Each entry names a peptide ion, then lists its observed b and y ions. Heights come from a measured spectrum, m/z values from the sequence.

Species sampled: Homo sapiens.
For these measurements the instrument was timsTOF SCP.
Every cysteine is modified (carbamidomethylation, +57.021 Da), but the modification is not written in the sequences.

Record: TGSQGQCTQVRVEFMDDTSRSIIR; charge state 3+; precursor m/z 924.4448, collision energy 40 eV
[374.167]=1.000 = b4; [416.754]=0.379 = y7++; [474.267]=0.779 = y8++; [488.319]=0.610 = y4; [670.835]=0.653 = y11++
[784.891]=0.589 = y13++; [789.870]=0.758 = b14++; [912.475]=0.895 = y15++; [1171.073]=0.558 = y19++

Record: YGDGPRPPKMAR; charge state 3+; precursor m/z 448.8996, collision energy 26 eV
[246.156]=0.128 = y2; [336.119]=0.117 = b3; [350.202]=0.133 = y6++; [377.197]=0.085 = y3; [476.779]=0.621 = y8++
[490.193]=0.117 = b5; [505.290]=0.712 = y9++; [505.292]=1.000 = y4; [550.271]=0.117 = b10++; [562.803]=0.296 = y10++
[591.314]=0.733 = y11++; [602.344]=0.341 = y5; [646.294]=0.147 = b6; [699.397]=0.333 = y6

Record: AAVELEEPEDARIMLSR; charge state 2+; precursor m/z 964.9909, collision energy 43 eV
[242.150]=0.568 = b3; [371.193]=0.674 = b4; [375.235]=0.463 = y3; [484.277]=0.600 = b5; [506.276]=0.621 = y4
[613.319]=0.653 = b6; [619.360]=1.000 = y5; [742.362]=0.547 = b7; [775.461]=0.432 = y6; [846.498]=0.474 = y7
[1083.484]=0.453 = b10; [1187.620]=0.432 = y10

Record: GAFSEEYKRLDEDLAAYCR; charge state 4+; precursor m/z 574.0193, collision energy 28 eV
[335.150]=0.378 = y2; [492.209]=0.572 = b5; [498.213]=0.767 = y3; [499.224]=0.483 = y8++; [569.250]=1.000 = y4
[640.287]=0.372 = y5; [648.815]=0.444 = b11++; [691.330]=0.283 = y11++; [770.849]=0.433 = b13++; [827.391]=0.428 = b14++
[836.909]=0.256 = y13++

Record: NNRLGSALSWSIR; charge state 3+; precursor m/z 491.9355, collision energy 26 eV
[375.235]=1.000 = y3; [561.314]=0.973 = y4; [642.332]=0.225 = b6; [648.346]=0.973 = y5; [713.369]=0.469 = b7
[761.430]=0.315 = y6

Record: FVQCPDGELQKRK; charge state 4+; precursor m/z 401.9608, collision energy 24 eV
[375.203]=0.521 = b3; [487.275]=1.000 = y8++; [535.233]=0.462 = b4; [535.801]=0.185 = y9++; [559.367]=0.160 = y4
[672.452]=0.210 = y5; [801.494]=0.210 = y6; [973.543]=0.252 = y8

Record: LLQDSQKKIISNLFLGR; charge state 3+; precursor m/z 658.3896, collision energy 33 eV
[227.175]=0.294 = b2; [345.224]=0.177 = y3; [355.234]=0.198 = b3; [470.261]=0.129 = b4; [471.274]=0.762 = b8++
[492.293]=1.000 = y4; [527.816]=0.383 = b9++; [580.861]=0.335 = y10++; [584.358]=0.177 = b10++; [605.377]=0.262 = y5
[627.874]=0.306 = b11++; [684.896]=0.262 = b12++; [708.938]=0.270 = y12++; [719.420]=0.286 = y6; [752.454]=0.452 = y13++
[806.452]=0.351 = y7; [809.967]=0.323 = y14++; [813.446]=0.081 = b7; [873.997]=0.520 = y15++; [919.536]=0.206 = y8
[930.539]=0.173 = y16++; [941.541]=0.036 = b8; [1032.620]=0.109 = y9; [1054.625]=0.149 = b9; [1160.715]=0.161 = y10
[1167.710]=0.206 = b10

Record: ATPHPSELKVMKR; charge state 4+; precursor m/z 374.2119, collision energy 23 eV
[303.214]=0.115 = y2; [387.755]=0.977 = y6++; [434.254]=0.368 = y3; [495.792]=0.609 = y8++; [533.323]=0.712 = y4
[544.318]=1.000 = y9++; [661.418]=0.345 = y5; [903.544]=0.483 = y7; [990.576]=0.483 = y8

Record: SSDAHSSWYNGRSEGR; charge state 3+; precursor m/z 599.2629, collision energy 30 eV
[232.140]=0.584 = y2; [290.098]=1.000 = b3; [388.194]=0.655 = y7++; [448.215]=0.398 = y4; [585.226]=0.451 = b6
[606.281]=0.283 = y10++; [649.797]=0.867 = y11++; [672.258]=0.513 = b7; [718.327]=0.496 = y12++; [753.845]=0.301 = y13++
[858.338]=0.177 = b8

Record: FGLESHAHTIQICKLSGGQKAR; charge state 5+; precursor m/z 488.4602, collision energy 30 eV
[246.156]=0.655 = y2; [352.196]=0.560 = y7++; [374.251]=0.333 = y3; [408.738]=0.333 = y8++; [447.224]=0.952 = b4
[490.733]=0.571 = b9++; [502.310]=0.714 = y4; [552.801]=0.667 = y10++; [559.331]=0.583 = y5; [616.353]=1.000 = y6
[673.372]=0.655 = y12++; [703.385]=0.810 = y7; [780.438]=0.679 = y14++; [816.469]=0.976 = y8; [879.411]=0.631 = b8
[944.564]=0.322 = y9

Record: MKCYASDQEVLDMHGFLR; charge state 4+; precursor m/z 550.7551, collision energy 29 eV
[260.143]=0.204 = b2; [288.203]=0.341 = y2; [315.180]=0.557 = y5++; [380.700]=0.701 = y6++; [420.173]=0.347 = b3
[428.670]=0.347 = b7++; [435.271]=1.000 = y3; [438.213]=0.353 = y7++; [492.293]=0.988 = y4; [494.755]=0.479 = y8++
[544.289]=0.497 = y9++; [583.237]=0.371 = b4; [608.811]=0.509 = y10++; [629.352]=0.527 = y5; [654.274]=0.389 = b5
[672.840]=0.377 = y11++; [741.306]=0.359 = b6; [760.392]=0.270 = y6; [856.333]=0.347 = b7; [875.419]=0.371 = y7
[984.391]=0.132 = b8; [988.503]=0.251 = y8

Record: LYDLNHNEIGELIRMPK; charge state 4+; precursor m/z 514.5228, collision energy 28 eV
[375.206]=0.275 = y3; [379.241]=0.138 = y6++; [392.182]=0.094 = b3; [472.273]=0.493 = y8++; [500.230]=1.000 = b8++
[531.307]=0.652 = y4; [644.391]=0.630 = y5; [650.358]=0.652 = y11++; [718.888]=0.457 = y12++; [757.475]=0.362 = y6
[775.909]=0.355 = y13++; [886.518]=0.174 = y7; [943.539]=0.297 = y8